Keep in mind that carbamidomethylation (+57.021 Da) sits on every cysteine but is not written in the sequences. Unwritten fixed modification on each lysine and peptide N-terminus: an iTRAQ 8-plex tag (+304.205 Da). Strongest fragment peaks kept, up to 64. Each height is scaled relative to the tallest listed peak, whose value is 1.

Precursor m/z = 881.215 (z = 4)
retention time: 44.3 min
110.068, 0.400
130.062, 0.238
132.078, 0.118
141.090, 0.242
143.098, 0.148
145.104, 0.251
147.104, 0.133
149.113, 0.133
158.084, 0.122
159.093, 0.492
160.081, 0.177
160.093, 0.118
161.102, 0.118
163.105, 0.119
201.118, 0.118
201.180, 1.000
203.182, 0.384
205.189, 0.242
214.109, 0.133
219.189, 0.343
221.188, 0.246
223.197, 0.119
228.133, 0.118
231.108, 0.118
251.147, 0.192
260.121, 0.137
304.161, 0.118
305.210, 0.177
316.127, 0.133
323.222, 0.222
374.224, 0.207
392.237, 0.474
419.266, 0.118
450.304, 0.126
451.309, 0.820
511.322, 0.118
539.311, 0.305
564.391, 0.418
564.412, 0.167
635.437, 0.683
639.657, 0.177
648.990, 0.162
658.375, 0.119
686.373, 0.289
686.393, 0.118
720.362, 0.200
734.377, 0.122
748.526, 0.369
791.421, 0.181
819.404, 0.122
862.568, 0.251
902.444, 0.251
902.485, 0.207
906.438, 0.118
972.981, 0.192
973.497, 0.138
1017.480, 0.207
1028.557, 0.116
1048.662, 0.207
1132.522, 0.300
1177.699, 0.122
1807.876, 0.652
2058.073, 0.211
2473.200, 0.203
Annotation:
| m/z | ion |
|---|---|
| 564.412 | y2 +IK |
| 635.437 | y3 +A |
| 748.526 | y4 +L |
| 862.568 | y5 +N |
| 1048.662 | y6 +W |
| 1177.699 | y7 +E |
| 539.311 | b2 +SF |
| 686.373 | b3 +F |
| 902.444 | b5 +TD |
| 1017.480 | b6 +D |
| 1132.522 | b7 +D |
| 1807.876 | b10 +KQD |
| 972.981 | b11 2+ +H |
| 648.990 | b11 3+ |
| 2058.073 | b12 +L |
| 720.362 | b13 3+ +T |
| 511.322 | a2 |
| 658.375 | a3 |
| 791.421 | DDKQ internal |
| 159.093 | imm. W |
Top hit: SFFTDDDKQDHLTWEWNLAIK (high, 99%)
Formula: C141[13C]21H241N38[15N]3O46
Bonds covered: 15 of 20
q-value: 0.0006
Protein match: Rho GDP-dissociation inhibitor 2 (Arhgdib, Q61599)
Protein's organism: Mus musculus
Neutral mass: 3520.831 Da
Stretches of unproven order: S1-F2, T4-D5, K8-D10, I20-K21

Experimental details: The biological material was derived from Mus musculus. Experimental condition: material: cultured fibroblast cells; time: 24 h treatment; medium: DMEM with 10% fetal bovine serum; mixed in run: normal NIH-3T3 and Ras-transformed NIH-3T3 cells treated with vehicle (DMSO), geldanamycin, PU-H71 or pochoxime A. Proteolytic enzyme: trypsin. The measurements were made on TripleTOF 5600.